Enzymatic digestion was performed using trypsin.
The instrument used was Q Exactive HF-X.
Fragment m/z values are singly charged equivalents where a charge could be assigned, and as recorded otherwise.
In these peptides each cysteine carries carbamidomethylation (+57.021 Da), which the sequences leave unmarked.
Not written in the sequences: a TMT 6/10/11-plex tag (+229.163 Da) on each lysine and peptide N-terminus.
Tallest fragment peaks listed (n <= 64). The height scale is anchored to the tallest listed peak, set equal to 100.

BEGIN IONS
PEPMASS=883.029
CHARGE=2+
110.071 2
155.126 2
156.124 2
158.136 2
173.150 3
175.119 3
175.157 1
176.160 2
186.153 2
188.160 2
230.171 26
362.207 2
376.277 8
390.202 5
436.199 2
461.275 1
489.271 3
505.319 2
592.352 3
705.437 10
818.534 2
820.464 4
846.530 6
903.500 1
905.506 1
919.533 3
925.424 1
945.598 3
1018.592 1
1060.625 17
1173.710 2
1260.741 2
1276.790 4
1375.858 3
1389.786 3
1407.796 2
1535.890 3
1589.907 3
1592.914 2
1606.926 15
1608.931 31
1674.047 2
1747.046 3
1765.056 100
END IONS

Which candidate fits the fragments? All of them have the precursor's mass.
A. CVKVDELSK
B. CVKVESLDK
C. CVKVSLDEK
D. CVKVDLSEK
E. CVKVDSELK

Option D. Matches (b and y ions) = 12 for A, 10 for B, 12 for C, 16 for D and 12 for E.

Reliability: 99%
Annotation: y1 376.277, y2 505.319, y3 592.352, y4 705.437, y5 820.464, y6 919.533, y7 1276.790, y8 1375.858, b1 390.202, b2 489.271, b3 846.530, b4 945.598, b5 1060.625, b6 1173.710, b7 1260.741, b8 1389.786, a1 362.207, a2 461.275, a3 818.534, prec 1765.056, cleaved tag 230.171